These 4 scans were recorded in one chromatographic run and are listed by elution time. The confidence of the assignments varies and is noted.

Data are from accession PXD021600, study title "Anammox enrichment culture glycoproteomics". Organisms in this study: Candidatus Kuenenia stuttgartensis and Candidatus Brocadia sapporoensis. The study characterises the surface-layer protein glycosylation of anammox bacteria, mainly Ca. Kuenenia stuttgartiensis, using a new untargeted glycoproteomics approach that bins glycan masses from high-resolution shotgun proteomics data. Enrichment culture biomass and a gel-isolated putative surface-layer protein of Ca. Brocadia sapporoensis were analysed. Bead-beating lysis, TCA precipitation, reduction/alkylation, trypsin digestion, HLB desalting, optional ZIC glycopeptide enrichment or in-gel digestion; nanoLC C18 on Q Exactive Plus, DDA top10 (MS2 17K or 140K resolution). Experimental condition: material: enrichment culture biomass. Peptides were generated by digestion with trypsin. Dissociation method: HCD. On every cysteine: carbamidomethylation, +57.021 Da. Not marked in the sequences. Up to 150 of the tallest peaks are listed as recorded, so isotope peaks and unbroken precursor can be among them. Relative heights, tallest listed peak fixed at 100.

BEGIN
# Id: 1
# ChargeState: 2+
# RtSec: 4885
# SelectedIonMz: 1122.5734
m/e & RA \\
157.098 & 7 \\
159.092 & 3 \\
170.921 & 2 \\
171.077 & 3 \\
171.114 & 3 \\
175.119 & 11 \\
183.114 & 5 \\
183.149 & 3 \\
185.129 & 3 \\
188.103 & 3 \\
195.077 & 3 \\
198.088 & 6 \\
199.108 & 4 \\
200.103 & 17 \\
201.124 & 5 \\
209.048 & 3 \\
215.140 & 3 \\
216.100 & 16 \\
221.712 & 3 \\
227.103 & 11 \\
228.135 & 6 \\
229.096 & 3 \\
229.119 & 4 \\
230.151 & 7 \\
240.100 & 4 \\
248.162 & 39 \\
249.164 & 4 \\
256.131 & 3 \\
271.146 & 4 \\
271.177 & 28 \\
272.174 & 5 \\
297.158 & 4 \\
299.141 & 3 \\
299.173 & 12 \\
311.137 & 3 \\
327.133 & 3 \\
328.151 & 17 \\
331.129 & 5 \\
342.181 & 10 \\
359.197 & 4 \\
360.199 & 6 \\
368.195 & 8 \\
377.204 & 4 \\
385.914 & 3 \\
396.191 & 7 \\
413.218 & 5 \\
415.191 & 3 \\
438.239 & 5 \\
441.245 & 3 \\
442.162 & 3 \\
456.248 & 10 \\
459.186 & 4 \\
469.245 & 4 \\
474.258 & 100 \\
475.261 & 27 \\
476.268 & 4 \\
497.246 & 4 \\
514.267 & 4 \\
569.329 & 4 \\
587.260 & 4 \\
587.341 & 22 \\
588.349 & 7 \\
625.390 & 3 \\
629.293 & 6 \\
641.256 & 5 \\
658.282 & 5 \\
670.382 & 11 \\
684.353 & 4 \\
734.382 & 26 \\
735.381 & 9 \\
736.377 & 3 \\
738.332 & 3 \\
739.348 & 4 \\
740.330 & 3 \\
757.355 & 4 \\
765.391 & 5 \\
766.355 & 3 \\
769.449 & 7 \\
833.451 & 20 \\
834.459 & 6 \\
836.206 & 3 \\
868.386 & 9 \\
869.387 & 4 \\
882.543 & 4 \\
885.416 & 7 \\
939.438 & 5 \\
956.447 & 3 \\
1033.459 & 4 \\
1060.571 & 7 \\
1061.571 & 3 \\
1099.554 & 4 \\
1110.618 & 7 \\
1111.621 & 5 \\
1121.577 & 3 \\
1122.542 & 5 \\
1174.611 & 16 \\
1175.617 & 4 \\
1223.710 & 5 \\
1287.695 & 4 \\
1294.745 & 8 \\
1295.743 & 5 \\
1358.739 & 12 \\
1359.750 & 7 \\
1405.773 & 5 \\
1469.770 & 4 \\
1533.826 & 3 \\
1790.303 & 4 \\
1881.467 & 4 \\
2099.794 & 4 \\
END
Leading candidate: AAGVNTDQQALNNIVM(+15.99)LPETK isolated at M+1, 0.99
Backbone bonds with an ion: 16 of 20
Ions assigned:
| m/z | ion |
|---|---|
| 248.16 | y2+ |
| 377.20 | y3+ |
| 474.26 | y4+ |
| 587.34 | y5+ |
| 734.38 | y6+ |
| 833.45 | y7+ |
| 1060.57 | y9+ |
| 1174.61 | y10+ |
| 1287.70 | y11+ |
| 1358.74 | y12+ |
| 200.10 | b3+ |
| 299.17 | b4+ |
| 413.22 | b5+ |
| 514.27 | b6+ |
| 629.29 | b7+ |
| 757.36 | b8+ |
| 885.42 | b9+ |
| 956.45 | b10+ |
| 230.15 | y2-H2O+ |
| 359.20 | y3-H2O+ |
| 456.25 | y4-H2O+ |
| 569.33 | y5-H2O+ |
| 670.38 | y6-CH4SO+ |
| 769.45 | y7-CH4SO+ |
| 1110.62 | y10-CH4SO+ |
| 1223.71 | y11-CH4SO+ |
| 1294.75 | y12-CH4SO+ |
| 1469.77 | y13-NH3+ |
| 396.19 | b5-NH3+ |
| 497.25 | b6-NH3+ |
| 739.35 | b8-H2O+ |
| 740.33 | b8-NH3+ |
| 868.39 | b9-NH3+ |
| 939.44 | b10-NH3+ |
| 271.18 | a4+ |
| 157.10 | internal GV |
| 185.13 | internal AL |
| 188.10 | internal NT-CO |
| 198.09 | internal NT-H2O |
| 199.11 | internal PE-CO |
| 216.10 | internal NT |
| 227.10 | internal PE |
| 228.14 | internal LN |
| 229.10 | internal NN |
| 328.15 | internal PET |
| 331.13 | internal NTD |
| 342.18 | internal LNN |
| 360.20 | internal IVM(+15.99) |
| 441.25 | internal QQAL |
| 459.19 | internal NTDQ |
| 249.16 | y2+ isotope |
| 475.26 | y4+ isotope |
| 476.27 | y4+ 2nd isotope |
| 588.35 | y5+ isotope |
| 735.38 | y6+ isotope |
| 834.46 | y7+ isotope |
| 869.39 | b9-NH3+ isotope |
| 1061.57 | y9+ isotope |
| 1111.62 | y10-CH4SO+ isotope |
| 1175.62 | y10+ isotope |
| 1295.74 | y12-CH4SO+ isotope |
| 1359.75 | y12+ isotope |

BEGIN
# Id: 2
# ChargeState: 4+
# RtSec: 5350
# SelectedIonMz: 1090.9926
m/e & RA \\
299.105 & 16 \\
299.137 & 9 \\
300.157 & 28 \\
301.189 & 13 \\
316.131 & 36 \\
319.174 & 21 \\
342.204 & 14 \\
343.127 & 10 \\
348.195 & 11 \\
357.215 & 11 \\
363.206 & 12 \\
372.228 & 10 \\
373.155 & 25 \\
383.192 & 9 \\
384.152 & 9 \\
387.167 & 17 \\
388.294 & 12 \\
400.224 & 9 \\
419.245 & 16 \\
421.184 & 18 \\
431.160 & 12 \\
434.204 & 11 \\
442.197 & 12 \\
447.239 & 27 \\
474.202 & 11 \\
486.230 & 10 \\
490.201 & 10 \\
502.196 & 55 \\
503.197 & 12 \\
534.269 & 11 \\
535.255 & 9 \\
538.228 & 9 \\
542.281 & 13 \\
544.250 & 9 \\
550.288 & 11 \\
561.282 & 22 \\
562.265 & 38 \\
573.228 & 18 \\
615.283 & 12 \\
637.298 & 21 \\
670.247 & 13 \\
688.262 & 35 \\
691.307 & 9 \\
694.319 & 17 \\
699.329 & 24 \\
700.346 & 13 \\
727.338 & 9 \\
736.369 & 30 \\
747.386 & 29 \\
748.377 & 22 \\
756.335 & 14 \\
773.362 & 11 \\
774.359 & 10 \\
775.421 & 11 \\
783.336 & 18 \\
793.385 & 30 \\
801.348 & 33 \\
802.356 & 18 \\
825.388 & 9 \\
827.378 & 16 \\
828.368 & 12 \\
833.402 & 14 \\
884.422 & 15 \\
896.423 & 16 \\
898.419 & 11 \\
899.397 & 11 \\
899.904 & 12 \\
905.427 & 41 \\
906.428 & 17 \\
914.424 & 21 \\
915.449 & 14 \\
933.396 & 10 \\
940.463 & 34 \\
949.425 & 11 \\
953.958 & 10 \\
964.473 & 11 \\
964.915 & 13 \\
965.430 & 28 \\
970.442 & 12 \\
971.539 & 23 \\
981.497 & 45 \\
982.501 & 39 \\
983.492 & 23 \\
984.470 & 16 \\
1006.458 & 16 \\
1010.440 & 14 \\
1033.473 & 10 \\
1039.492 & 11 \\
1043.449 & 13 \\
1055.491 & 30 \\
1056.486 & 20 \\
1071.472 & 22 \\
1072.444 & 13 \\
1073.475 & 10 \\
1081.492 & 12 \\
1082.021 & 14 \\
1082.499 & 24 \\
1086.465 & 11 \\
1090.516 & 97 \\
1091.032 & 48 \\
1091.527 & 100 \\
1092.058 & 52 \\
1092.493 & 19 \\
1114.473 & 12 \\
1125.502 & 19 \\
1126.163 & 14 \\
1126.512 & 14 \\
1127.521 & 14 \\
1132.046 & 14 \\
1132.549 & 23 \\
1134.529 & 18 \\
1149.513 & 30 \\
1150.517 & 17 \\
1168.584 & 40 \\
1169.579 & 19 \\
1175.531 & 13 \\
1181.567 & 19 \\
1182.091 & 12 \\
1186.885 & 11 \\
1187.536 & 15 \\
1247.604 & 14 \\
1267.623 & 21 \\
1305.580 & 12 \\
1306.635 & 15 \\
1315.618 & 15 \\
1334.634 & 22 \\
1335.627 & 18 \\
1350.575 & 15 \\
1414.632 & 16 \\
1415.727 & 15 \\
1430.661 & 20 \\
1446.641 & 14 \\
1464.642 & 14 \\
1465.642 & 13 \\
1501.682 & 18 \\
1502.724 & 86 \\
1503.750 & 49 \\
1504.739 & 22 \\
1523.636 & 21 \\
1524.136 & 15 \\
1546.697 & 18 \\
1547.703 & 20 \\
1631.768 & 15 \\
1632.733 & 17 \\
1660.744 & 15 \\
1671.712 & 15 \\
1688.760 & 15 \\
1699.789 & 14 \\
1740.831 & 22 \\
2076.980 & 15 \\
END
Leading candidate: ADWEADLLATGGIEECPARYPNMHDDFSTN(+0.98)PHSVNYHK isolated at M+2, 0.35; ADWEADLLATGGIEECPARYPNMHDDFSTNPHSVNYHK isolated at M+3, 0.35; ADWEADLLATGGIEECPARYPN(+0.98)MHDDFSTNPHSVNYHK isolated at M+2, 0.15
Either deamidation, or the instrument picked a heavier isotope.
Ions assigned for the first candidate:
| m/z | ion |
|---|---|
| 447.24 | y3+ |
| 561.28 | y4+ |
| 747.39 | y6+ |
| 981.50 | y8+ |
| 1546.70 | y13+ |
| 965.43 | y16++ |
| 1523.64 | y25++ |
| 1125.50 | y29+++ |
| 1186.89 | y31+++ |
| 373.16 | b3+ |
| 502.20 | b4+ |
| 573.23 | b5+ |
| 688.26 | b6+ |
| 801.35 | b7+ |
| 914.42 | b8+ |
| 1464.64 | b26++ |
| 544.25 | y4-NH3+ |
| 434.20 | y7-NH3++ |
| 964.47 | y8-NH3+ |
| 1414.63 | y12-NH3+ |
| 1305.58 | y22-H2O++ |
| 670.25 | b6-H2O+ |
| 783.34 | b7-H2O+ |
| 896.42 | b8-H2O+ |
| 474.20 | a4+ |
| 300.16 | internal ADL |
| 342.20 | internal DLL |
| 387.17 | internal WEA |
| 431.16 | internal DWE |
| 503.20 | b4+ isotope |
| 802.36 | b7+ isotope |
| 982.50 | y8+ isotope |
| 1524.14 | y25++ isotope |
| 1547.70 | y13+ isotope |

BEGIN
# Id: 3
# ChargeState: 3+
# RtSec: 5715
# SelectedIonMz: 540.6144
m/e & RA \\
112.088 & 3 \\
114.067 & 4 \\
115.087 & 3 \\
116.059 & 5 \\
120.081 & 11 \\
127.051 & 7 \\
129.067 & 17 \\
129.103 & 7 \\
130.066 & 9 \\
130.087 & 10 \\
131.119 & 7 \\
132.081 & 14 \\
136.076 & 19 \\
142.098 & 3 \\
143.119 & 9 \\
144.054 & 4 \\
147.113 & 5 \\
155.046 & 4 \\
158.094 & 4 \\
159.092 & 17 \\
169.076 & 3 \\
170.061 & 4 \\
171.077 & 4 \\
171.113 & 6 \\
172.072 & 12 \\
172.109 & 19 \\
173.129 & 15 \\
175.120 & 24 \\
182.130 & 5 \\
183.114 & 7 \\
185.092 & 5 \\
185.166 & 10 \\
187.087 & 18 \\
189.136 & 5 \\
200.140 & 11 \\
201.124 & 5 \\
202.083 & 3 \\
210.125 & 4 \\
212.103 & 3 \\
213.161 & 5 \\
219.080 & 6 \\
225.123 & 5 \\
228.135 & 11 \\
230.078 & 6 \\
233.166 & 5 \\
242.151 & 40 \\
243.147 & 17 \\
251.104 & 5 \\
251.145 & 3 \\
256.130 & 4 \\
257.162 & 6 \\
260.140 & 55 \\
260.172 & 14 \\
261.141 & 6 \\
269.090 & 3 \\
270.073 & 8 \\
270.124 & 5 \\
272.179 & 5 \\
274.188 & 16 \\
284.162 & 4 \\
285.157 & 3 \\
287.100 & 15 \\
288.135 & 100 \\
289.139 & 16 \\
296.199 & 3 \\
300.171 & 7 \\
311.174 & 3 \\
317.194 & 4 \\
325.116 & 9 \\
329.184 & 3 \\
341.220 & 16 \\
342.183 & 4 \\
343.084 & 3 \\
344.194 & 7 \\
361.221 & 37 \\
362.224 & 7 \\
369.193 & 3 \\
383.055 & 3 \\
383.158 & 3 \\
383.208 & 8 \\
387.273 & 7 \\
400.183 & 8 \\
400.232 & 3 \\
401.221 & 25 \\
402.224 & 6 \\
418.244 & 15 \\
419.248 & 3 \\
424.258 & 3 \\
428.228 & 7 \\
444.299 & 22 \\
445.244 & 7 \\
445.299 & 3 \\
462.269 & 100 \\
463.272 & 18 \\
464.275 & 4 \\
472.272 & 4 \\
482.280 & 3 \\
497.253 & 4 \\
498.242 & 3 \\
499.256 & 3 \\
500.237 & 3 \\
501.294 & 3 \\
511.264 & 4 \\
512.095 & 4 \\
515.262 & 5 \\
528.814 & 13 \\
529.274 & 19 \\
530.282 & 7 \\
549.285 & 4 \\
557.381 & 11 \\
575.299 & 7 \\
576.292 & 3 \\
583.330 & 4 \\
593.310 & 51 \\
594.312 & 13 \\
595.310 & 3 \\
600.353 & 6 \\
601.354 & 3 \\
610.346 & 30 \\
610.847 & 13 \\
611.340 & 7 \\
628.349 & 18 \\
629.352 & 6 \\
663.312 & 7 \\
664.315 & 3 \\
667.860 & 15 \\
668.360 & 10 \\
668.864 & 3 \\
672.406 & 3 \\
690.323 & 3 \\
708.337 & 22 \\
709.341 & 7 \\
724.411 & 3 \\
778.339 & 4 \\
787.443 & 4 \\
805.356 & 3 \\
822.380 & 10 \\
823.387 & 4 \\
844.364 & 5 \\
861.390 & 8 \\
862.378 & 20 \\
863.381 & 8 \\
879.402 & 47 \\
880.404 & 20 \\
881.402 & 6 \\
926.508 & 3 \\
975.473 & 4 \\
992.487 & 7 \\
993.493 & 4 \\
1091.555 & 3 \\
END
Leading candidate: TWIQVIGNDMTTAR(+14.02), 0.85; anything else, 0.15
Backbone bonds with an ion: 12 of 13
Ions assigned:
| m/z | ion |
|---|---|
| 189.14 | y1+ |
| 260.17 | y2+ |
| 361.22 | y3+ |
| 462.27 | y4+ |
| 593.31 | y5+ |
| 708.34 | y6+ |
| 822.38 | y7+ |
| 879.40 | y8+ |
| 992.49 | y9+ |
| 1091.56 | y10+ |
| 288.14 | b2+ |
| 401.22 | b3+ |
| 529.27 | b4+ |
| 628.35 | b5+ |
| 172.11 | y1-NH3+ |
| 243.15 | y2-NH3+ |
| 344.19 | y3-NH3+ |
| 445.24 | y4-NH3+ |
| 575.30 | y5-H2O+ |
| 690.32 | y6-H2O+ |
| 805.36 | y7-NH3+ |
| 861.39 | y8-H2O+ |
| 862.38 | y8-NH3+ |
| 270.12 | b2-H2O+ |
| 383.21 | b3-H2O+ |
| 511.26 | b4-H2O+ |
| 724.41 | b6-NH3+ |
| 260.14 | a2+ |
| 600.35 | a5+ |
| 143.12 | internal IG-CO |
| 171.11 | internal IG |
| 172.07 | internal GN |
| 185.17 | internal VI-CO |
| 200.14 | internal QV-CO |
| 202.08 | internal ND-CO |
| 213.16 | internal VI |
| 228.14 | internal QV |
| 230.08 | internal ND |
| 242.15 | internal IQ |
| 272.18 | internal WI-CO |
| 285.16 | internal IGN |
| 287.10 | internal GND |
| 300.17 | internal WI |
| 341.22 | internal IQV |
| 400.18 | internal IGND |
| 428.23 | internal WIQ |
| 159.09 | imm W |
| 261.14 | a2+ isotope |
| 289.14 | b2+ isotope |
| 362.22 | y3+ isotope |
| 402.22 | b3+ isotope |
| 463.27 | y4+ isotope |
| 464.28 | y4+ 2nd isotope |
| 530.28 | b4+ isotope |
| 594.31 | y5+ isotope |
| 601.35 | a5+ isotope |
| 629.35 | b5+ isotope |
| 709.34 | y6+ isotope |
| 823.39 | y7+ isotope |
| 863.38 | y8-NH3+ isotope |
| 880.40 | y8+ isotope |
| 881.40 | y8+ 2nd isotope |
| 993.49 | y9+ isotope |

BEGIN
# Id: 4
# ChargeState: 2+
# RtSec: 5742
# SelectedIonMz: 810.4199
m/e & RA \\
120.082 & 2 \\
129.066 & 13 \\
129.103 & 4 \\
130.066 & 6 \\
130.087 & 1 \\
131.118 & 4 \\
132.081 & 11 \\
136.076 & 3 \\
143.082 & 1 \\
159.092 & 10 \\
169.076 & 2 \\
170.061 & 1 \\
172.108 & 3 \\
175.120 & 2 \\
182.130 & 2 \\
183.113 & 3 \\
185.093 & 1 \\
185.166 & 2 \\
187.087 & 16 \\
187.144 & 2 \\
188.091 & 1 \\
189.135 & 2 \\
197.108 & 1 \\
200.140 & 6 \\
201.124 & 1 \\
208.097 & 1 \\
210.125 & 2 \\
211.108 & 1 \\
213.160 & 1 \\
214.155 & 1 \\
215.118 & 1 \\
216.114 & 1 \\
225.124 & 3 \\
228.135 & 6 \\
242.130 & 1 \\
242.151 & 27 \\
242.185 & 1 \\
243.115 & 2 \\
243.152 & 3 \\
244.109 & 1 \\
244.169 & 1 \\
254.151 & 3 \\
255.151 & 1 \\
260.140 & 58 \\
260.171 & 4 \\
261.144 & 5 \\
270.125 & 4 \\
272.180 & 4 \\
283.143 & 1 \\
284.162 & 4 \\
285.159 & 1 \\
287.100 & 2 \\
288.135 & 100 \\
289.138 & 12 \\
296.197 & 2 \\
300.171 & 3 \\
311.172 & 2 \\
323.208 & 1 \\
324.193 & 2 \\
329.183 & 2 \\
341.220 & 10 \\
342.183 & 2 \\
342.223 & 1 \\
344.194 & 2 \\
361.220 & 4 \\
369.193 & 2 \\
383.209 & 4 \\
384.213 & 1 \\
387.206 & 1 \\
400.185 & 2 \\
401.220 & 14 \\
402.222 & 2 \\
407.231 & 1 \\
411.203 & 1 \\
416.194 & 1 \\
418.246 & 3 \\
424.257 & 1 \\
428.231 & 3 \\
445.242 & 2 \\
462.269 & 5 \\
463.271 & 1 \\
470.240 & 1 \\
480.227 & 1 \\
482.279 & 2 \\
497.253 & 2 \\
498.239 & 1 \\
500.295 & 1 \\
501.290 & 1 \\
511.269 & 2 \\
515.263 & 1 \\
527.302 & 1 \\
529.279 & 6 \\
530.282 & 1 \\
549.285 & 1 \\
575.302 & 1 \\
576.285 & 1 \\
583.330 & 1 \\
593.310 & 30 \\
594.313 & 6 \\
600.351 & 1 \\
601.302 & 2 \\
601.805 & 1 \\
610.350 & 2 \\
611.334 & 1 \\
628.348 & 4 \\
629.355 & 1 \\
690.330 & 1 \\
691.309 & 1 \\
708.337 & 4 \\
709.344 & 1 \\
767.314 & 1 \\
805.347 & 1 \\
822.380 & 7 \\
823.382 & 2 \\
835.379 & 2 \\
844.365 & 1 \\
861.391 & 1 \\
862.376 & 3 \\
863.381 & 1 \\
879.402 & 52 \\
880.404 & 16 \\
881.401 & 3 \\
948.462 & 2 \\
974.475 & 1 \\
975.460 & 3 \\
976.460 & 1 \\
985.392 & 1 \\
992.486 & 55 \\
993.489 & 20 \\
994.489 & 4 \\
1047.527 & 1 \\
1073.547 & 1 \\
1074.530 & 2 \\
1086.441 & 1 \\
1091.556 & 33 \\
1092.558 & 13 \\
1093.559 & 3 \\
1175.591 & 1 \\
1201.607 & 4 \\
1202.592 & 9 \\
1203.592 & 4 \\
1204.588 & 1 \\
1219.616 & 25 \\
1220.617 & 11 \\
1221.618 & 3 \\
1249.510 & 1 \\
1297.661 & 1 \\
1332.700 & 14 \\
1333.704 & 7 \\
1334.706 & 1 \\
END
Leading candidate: TWIQVIGNDMTTAR(+14.02), 0.90
Backbone bonds with an ion: 12 of 13
Ions assigned:
| m/z | ion |
|---|---|
| 189.14 | y1+ |
| 260.17 | y2+ |
| 361.22 | y3+ |
| 462.27 | y4+ |
| 593.31 | y5+ |
| 708.34 | y6+ |
| 822.38 | y7+ |
| 879.40 | y8+ |
| 992.49 | y9+ |
| 1091.56 | y10+ |
| 1219.62 | y11+ |
| 1332.70 | y12+ |
| 288.14 | b2+ |
| 401.22 | b3+ |
| 529.28 | b4+ |
| 628.35 | b5+ |
| 172.11 | y1-NH3+ |
| 344.19 | y3-NH3+ |
| 445.24 | y4-NH3+ |
| 575.30 | y5-H2O+ |
| 576.29 | y5-NH3+ |
| 690.33 | y6-H2O+ |
| 691.31 | y6-NH3+ |
| 805.35 | y7-NH3+ |
| 861.39 | y8-H2O+ |
| 862.38 | y8-NH3+ |
| 974.48 | y9-H2O+ |
| 975.46 | y9-NH3+ |
| 1073.55 | y10-H2O+ |
| 1074.53 | y10-NH3+ |
| 1201.61 | y11-H2O+ |
| 1202.59 | y11-NH3+ |
| 601.30 | y11-H2O++ |
| 270.13 | b2-H2O+ |
| 383.21 | b3-H2O+ |
| 511.27 | b4-H2O+ |
| 260.14 | a2+ |
| 600.35 | a5+ |
| 185.17 | internal VI-CO |
| 200.14 | internal QV-CO |
| 213.16 | internal VI |
| 214.16 | internal IQ-CO |
| 228.14 | internal QV |
| 242.15 | internal IQ |
| 285.16 | internal IGN |
| 287.10 | internal GND |
| 300.17 | internal WI |
| 341.22 | internal IQV |
| 400.19 | internal IGND |
| 428.23 | internal WIQ |
| 527.30 | internal WIQV |
| 159.09 | imm W |
| 243.15 | internal IQ isotope |
| 261.14 | a2+ isotope |
| 289.14 | b2+ isotope |
| 342.22 | internal IQV isotope |
| 384.21 | b3-H2O+ isotope |
| 402.22 | b3+ isotope |
| 463.27 | y4+ isotope |
| 530.28 | b4+ isotope |
| 594.31 | y5+ isotope |
| 601.81 | y11-H2O++ isotope |
| 629.36 | b5+ isotope |
| 709.34 | y6+ isotope |
| 823.38 | y7+ isotope |
| 863.38 | y8-NH3+ isotope |
| 880.40 | y8+ isotope |
| 881.40 | y8+ 2nd isotope |
| 976.46 | y9-NH3+ isotope |
| 993.49 | y9+ isotope |
| 994.49 | y9+ 2nd isotope |
| 1092.56 | y10+ isotope |
| 1093.56 | y10+ 2nd isotope |
| 1203.59 | y11-NH3+ isotope |
| 1204.59 | y11-NH3+ 2nd isotope |
| 1220.62 | y11+ isotope |
| 1221.62 | y11+ 2nd isotope |
| 1333.70 | y12+ isotope |
| 1334.71 | y12+ 2nd isotope |